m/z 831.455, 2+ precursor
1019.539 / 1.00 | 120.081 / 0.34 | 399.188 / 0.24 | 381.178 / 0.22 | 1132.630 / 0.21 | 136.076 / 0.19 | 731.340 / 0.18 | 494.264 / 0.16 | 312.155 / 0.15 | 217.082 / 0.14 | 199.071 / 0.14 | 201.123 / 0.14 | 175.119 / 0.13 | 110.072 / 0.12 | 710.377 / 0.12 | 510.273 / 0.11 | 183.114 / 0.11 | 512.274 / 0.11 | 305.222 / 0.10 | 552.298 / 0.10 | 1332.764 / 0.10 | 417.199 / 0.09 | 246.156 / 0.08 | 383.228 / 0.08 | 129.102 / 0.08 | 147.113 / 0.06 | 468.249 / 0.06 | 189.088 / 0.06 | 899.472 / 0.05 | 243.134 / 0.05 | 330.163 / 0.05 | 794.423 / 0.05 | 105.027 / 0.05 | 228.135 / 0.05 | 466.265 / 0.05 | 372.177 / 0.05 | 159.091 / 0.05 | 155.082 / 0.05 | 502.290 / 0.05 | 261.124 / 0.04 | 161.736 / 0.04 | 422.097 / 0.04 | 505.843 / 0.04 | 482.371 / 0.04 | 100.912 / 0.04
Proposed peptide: ESLSILPQLEELYK, secure
PTMs: none; Elemental formula: C76H124N16O25; Calculated mass: 1660.8924 Da; Explained intensity: 59%; Bonds covered: 8 of 13; Source protein: NDP-glycosyltransferase YjiC (yjiC, O34539); Organism: Bacillus subtilis; Observed mass: 1660.895 Da; Residues whose order the peaks leave open: E1-S2, P7-Q8, L9-E10, E11-Y13
Interpreted peaks: 147.113 y1; 552.298 y4; 794.423 y6; 1019.539 y8; 510.273 y8^2; 1132.630 y9; 1332.764 y11; 217.082 b2; 330.163 b3; 417.199 b4; 129.102 y1-H2O; 199.071 b2-H2O; 312.155 b3-H2O; 399.188 b4-H2O; 512.274 b5-H2O; 189.088 a2; 183.114 int. SL-H2O; 201.123 int. SL; 243.134 int. LE; 372.177 int. LEE; 136.076 immonium Y

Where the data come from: Taxonomy: Bacillus subtilis subsp. subtilis str. 168. Recorded for this sample: strain: 168. Proteolytic enzyme: trypsin. MS instrument: Q Exactive.